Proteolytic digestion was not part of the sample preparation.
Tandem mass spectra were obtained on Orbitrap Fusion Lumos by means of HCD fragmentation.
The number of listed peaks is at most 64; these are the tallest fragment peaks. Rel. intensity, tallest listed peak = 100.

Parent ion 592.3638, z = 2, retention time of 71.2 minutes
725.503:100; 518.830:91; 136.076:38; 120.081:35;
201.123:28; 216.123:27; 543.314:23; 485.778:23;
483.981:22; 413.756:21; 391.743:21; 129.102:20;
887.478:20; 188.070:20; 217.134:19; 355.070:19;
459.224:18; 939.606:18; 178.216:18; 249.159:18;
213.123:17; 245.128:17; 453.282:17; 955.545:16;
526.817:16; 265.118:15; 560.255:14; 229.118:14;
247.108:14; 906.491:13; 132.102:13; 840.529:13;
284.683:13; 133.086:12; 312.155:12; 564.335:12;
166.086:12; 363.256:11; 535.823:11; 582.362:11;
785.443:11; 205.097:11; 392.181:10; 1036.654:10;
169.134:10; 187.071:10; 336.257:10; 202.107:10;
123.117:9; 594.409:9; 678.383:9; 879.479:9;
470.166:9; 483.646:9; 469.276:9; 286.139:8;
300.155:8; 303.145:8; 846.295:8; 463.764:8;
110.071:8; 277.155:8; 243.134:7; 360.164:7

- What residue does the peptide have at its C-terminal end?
  Leucine or isoleucine [L/I].

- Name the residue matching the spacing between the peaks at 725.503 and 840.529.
  The gap is 115.026, which matches aspartate (D), residue mass 115.027.

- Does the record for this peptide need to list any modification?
  The answer is no.

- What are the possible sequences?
  FPVDPRKVLI
Reliability: 99%

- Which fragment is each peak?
  132.102  y1
725.503  y6
363.256  y6++
840.529  y7
939.606  y8
1036.654  y9
518.830  y9++
245.128  b2
459.224  b4
526.817  b9++
217.134  a2
312.155  PVD internal
594.409  PRKVL internal
120.081  immonium F